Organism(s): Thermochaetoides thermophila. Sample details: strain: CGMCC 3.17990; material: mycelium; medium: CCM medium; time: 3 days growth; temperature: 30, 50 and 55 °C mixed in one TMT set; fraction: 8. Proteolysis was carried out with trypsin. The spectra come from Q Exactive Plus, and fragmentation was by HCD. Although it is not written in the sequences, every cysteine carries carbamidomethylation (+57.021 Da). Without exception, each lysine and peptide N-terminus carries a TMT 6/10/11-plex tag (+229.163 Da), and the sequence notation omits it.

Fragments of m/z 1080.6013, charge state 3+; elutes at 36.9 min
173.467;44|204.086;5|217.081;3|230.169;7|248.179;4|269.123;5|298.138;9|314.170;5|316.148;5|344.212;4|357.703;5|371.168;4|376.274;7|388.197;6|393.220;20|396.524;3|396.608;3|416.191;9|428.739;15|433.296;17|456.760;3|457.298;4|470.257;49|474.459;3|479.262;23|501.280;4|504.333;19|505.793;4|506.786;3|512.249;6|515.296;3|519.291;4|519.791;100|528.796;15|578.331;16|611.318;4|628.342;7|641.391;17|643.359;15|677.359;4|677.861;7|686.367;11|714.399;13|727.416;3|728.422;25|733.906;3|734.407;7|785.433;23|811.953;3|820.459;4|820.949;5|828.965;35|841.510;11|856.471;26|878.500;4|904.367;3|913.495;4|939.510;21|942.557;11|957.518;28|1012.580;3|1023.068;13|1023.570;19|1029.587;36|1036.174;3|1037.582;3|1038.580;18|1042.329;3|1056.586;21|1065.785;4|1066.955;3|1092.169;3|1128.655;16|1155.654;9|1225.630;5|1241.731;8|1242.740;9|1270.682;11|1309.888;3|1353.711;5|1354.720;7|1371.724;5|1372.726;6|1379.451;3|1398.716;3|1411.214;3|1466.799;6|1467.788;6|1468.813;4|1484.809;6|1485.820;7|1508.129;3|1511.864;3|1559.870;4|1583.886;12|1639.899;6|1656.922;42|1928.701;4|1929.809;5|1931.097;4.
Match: NIADAAATVVDTLVPNGFLVSTLSHAGK - very strong
Modified residues: only the fixed ones | Molecular formula: C139[13C]8H241N35[15N]2O44 | Intensity explained: 55% | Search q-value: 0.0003 | Protein's organism: Chaetomium thermophilum
Fragment ions:
| m/z | ion |
|---|---|
| 217.08 | internal DT |
| 230.17 | intact tag |
| 269.12 | internal PNG |
| 298.14 | internal VDT-18 |
| 314.17 | internal VVD |
| 316.15 | internal VDT |
| 344.21 | b1 |
| 376.27 | y1 |
| 416.19 | internal PNGF |
| 433.30 | y2 |
| 457.30 | b2 |
| 504.33 | y3 |
| 506.79 | y8-17(2+) |
| 515.30 | y8(2+) |
| 628.34 | internal PNGFLV |
| 641.39 | y4 |
| 643.36 | b4 |
| 714.40 | b5 |
| 728.42 | y5 |
| 785.43 | b6 |
| 820.46 | y14-17(2+) |
| 828.97 | y14(2+) |
| 841.51 | y6 |
| 856.47 | b7 |
| 878.50 | y15(2+) |
| 939.51 | b8-18 |
| 942.56 | y7 |
| 957.52 | b8 |
| 1029.59 | y8 |
| 1038.58 | b9-18 |
| 1056.59 | b9 |
| 1128.66 | y9 |
| 1155.65 | b10 |
| 1241.73 | y10 |
| 1242.74 | y10 M+1 |
| 1270.68 | b11 |
| 1353.71 | b12-18 |
| 1354.72 | b12-18 M+1 |
| 1371.72 | b12 |
| 1372.73 | b12 M+1 |
| 1466.80 | b13-18 |
| 1467.79 | b13-17 |
| 1484.81 | b13 |
| 1485.82 | b13 M+1 |
| 1559.87 | y13 |
| 1583.89 | b14 |
| 1639.90 | y14-17 |
| 1656.92 | y14 |